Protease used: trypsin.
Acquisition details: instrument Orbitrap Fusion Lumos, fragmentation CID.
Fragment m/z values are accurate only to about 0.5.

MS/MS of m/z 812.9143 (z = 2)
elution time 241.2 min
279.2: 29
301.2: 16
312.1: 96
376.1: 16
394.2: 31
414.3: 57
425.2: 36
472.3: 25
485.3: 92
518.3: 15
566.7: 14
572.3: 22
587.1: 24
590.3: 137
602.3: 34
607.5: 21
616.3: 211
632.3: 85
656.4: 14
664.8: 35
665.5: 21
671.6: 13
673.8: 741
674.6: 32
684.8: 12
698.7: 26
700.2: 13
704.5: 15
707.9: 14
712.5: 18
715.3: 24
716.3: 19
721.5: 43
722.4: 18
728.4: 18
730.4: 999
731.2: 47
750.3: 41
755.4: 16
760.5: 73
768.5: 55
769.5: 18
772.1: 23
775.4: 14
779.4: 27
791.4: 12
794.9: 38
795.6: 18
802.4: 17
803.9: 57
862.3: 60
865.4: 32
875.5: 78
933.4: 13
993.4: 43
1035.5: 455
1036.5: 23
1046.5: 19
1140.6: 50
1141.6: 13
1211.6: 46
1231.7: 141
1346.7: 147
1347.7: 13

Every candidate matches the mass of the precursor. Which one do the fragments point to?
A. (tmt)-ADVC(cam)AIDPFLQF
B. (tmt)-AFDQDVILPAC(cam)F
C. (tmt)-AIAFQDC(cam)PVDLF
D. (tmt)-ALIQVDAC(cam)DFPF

C
Count the b and y ions that match: 1 for A, 2 for B, 17 for C and 4 for D.

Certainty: very strong, 99%
Peaks accounted for: {"y2": 279.2, "y3": 394.2, "b2": 414.3, "b3": 485.3, "y5-H2O": 572.3, "y5": 590.3, "b4": 632.3, "y6": 750.3, "b5": 760.5, "precursor-H2O^2": 803.9, "y7": 865.4, "b6": 875.5, "y8": 993.4, "b7": 1035.5, "b7 13C": 1036.5, "y9": 1140.6, "y9 13C": 1141.6, "y10": 1211.6, "b9": 1231.7, "b10": 1346.7, "b10 13C": 1347.7}